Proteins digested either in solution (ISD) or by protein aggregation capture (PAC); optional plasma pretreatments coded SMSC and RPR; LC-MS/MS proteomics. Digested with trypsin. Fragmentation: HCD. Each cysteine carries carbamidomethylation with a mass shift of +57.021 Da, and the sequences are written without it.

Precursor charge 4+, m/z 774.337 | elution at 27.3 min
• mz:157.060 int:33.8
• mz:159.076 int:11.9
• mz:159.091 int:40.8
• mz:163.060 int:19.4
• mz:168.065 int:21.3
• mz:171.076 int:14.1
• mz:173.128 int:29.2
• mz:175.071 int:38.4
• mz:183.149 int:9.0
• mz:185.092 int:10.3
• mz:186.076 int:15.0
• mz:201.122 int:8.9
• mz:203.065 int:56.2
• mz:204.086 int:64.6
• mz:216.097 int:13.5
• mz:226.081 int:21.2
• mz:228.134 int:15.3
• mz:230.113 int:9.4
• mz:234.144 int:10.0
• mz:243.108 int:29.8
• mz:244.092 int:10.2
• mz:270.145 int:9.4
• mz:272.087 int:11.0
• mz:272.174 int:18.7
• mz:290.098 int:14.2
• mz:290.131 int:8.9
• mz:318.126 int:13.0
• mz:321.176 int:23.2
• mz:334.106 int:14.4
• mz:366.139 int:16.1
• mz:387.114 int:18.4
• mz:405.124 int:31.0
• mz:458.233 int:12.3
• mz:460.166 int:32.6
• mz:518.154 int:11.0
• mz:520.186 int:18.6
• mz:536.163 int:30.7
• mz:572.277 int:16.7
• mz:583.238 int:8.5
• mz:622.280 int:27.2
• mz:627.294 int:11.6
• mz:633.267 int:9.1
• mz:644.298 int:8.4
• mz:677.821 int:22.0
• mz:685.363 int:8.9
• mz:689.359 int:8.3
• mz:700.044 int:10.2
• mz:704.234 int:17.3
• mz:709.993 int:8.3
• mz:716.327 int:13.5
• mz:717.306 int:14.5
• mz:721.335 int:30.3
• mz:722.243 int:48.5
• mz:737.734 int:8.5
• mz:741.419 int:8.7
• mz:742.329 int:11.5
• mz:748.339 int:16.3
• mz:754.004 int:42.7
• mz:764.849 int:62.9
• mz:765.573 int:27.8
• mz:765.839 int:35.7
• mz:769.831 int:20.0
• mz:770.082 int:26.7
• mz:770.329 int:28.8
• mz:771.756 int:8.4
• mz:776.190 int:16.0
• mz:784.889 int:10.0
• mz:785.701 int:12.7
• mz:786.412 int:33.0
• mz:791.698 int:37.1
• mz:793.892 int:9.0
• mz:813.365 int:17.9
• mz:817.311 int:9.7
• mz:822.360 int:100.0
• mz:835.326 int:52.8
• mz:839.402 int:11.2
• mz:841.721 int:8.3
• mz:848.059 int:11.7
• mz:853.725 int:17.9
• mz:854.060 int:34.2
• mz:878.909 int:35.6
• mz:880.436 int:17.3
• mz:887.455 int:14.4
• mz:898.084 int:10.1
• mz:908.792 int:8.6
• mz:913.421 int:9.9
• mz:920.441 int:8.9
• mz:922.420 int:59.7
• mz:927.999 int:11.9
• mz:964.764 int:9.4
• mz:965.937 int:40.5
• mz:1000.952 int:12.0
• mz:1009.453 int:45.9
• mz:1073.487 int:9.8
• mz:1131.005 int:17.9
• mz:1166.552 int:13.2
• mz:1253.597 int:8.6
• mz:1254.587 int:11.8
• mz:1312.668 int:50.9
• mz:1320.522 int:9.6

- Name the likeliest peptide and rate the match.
  SDSDMWINQSSSLDSSTSSQEHLNHSSK
Posterior probability: 99%
Alternatives: nothing close

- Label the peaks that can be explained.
  - y15 2+, 822.360
- y14 2+, 764.849
- y17 2+, 922.420
- b2, 203.065
- b7, 835.326
- b6, 722.243
- y19 2+, 1009.453
- y21 3+, 754.004
- W immonium, 159.091
- y18 2+, 965.937
- a2, 175.071
- y22 3+, 791.698
- y16 2+, 878.909
- y23 3+ isotope, 854.060
- b4, 405.124
- b5, 536.163
- y13 2+, 721.335
- internal NQ, 243.108
- internal SL-CO, 173.128
- precursor-NH3 4+ isotope, 770.329
- precursor-NH3 4+, 770.082
- y3, 321.176
- y12 2+, 677.821
- precursor-H2O 4+, 769.831
- internal SDMW, 520.186
- b4-H2O, 387.114
- y23 3+, 853.725
- y15-H2O 2+, 813.365
- b6-H2O, 704.234
- y5, 572.277
- internal IN, 228.134
- internal SDM, 334.106
- b3, 290.098
- internal QS, 216.097
- y10, 1166.552
- internal MW, 318.126
- y4, 458.233
- y11 2+, 627.294
- b3-H2O, 272.087
- b5-H2O, 518.154
- y2, 234.144
- y17-H2O 2+, 913.421
- y20 2+, 1073.487
- b7-H2O, 817.311
- b12-H2O, 1320.522
- y26 3+, 964.764
- y6, 685.363
- internal SL, 201.122
- internal MW-CO, 290.131
- y18 3+, 644.298